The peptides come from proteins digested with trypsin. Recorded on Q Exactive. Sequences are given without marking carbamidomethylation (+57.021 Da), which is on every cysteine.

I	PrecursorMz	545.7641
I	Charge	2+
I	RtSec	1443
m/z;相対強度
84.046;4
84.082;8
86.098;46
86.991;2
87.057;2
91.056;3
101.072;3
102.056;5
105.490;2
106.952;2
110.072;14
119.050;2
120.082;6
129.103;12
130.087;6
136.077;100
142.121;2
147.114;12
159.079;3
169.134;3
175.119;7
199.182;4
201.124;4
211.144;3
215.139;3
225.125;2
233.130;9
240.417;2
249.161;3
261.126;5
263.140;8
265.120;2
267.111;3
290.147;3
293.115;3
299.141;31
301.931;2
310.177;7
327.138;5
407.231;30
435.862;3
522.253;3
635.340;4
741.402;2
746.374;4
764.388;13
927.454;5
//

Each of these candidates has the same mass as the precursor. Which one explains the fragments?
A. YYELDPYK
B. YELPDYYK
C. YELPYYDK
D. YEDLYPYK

Best fit: A
Matched ions (b and y): 8 for A, 4 for B, 3 for C and 5 for D.

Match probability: 99%
Fragment assignments:
m/z 84.046: immonium E-H2O
m/z 84.082: immonium K-NH3
m/z 86.098: immonium L/I
m/z 102.056: immonium E
m/z 129.103: y1-H2O
m/z 130.087: y1-NH3
m/z 136.077: immonium Y
m/z 147.114: y1
m/z 233.130: int(PY-CO)
m/z 261.126: int(PY)
m/z 265.120: int(YE-CO)
m/z 293.115: int(YE)
m/z 299.141: a2
m/z 310.177: y2
m/z 327.138: b2
m/z 407.231: y3
m/z 522.253: y4
m/z 635.340: y5
m/z 746.374: y6-H2O
m/z 764.388: y6
m/z 927.454: y7